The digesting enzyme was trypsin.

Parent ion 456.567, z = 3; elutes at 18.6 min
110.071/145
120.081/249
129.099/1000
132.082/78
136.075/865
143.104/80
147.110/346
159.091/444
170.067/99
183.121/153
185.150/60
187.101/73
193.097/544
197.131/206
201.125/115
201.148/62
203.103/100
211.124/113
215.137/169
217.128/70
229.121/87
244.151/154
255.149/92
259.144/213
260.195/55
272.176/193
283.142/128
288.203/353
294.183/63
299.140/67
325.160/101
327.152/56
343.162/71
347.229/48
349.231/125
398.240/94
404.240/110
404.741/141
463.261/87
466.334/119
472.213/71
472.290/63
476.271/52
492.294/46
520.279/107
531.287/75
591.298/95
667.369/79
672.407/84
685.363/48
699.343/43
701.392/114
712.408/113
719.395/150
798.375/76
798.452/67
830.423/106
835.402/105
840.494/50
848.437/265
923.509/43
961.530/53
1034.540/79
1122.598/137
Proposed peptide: GYWIEKDESLK
Confidence: 99%
Mods: none
Molecular formula: C63H94N14O20
Explained intensity: 33%
Neutral mass: 1366.679 Da
What each peak is: y1 = 147.110; y2 = 260.195; y3 = 347.229; y4 = 476.271; y5 = 591.298; y6 = 719.395; y7 = 848.437; y8 = 961.530; y6-H2O = 701.392; y7-H2O = 830.423; a2 = 193.097; imm(Y) = 136.075; imm(W) = 159.091